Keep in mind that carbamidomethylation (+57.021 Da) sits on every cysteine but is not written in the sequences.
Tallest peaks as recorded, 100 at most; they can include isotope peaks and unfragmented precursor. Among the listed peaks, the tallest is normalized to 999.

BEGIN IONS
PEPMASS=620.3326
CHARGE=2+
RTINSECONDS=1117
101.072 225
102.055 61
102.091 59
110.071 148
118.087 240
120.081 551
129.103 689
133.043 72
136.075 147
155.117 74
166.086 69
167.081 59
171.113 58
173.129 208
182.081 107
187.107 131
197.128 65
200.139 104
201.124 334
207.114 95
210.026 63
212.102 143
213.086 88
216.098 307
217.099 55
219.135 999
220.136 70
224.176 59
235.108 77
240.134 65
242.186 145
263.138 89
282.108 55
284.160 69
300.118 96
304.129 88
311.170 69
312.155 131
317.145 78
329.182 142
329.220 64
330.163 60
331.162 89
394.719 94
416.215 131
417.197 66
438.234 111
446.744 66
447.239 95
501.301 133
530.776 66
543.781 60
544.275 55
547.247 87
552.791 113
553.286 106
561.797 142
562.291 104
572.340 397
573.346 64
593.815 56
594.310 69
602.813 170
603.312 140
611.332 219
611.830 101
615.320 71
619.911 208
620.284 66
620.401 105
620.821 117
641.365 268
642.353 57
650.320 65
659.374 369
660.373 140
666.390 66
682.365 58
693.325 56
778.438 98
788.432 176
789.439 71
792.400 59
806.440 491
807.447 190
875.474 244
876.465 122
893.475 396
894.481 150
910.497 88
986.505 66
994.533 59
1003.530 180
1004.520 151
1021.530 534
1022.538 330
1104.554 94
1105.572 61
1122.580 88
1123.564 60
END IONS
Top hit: KLSTAASFSQTV
Assignment confidence: 99%
PTMs: none | Chemical formula: C54H90N14O19 | Error: -0.0 ppm | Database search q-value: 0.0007 | Protein's organism: Bos taurus | Observed mass: 1238.651 Da | Peptide ends: one end was not made by the enzyme | Residues whose order the peaks leave open: K1-L2, T4-A5
Peak annotations: y2 = 219.135; Imm-F = 120.081; b10 = 1021.530; b8 = 806.440; b6 = 572.340; b9 = 893.475; b7 = 659.374; y2-18 = 201.124; b10 iso1 = 1022.538; internal SQ = 216.098; b7-18 = 641.365; b9-18 = 875.474; y1 = 118.087; Imm-Q = 101.072; precursor-18^2 = 611.332; b8 iso1 = 807.447; b10-18 = 1003.530; b8-18 = 788.432; b10-17 = 1004.520; b9 iso1 = 894.481; b2 = 242.186; b11^2 = 561.797; y3-18 = 329.182; b7 iso1 = 660.373; b5 = 501.301; y4-18 = 416.215; b11-18^2 = 552.791; b9-18^2 = 438.234; precursor-18^2 iso1 = 611.830; b9^2 = 447.239; internal SF-28 = 207.114; b8-18^2 = 394.719; b11-18 = 1104.554; internal STAA = 331.162; b11 = 1122.580; internal SQT = 317.145; internal SF = 235.108; b8-18 iso1 = 789.439; y2 iso1 = 220.136; y4-17 = 417.197; y6-18 = 650.320; b3 = 329.220; b6 iso1 = 573.346; y3-17 = 330.163; y8-18 = 792.400; b2-18 = 224.176; b7-17 = 642.353; internal SF-18 = 217.099

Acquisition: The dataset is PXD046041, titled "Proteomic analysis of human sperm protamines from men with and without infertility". Sample: Homo sapiens. Conditions of this sample: material: sperm; extract: acid-extracted protamines, gel bands of protamine 1 and 2. Protein digestion was performed with chymotrypsin. Source instrument: Orbitrap Fusion Lumos.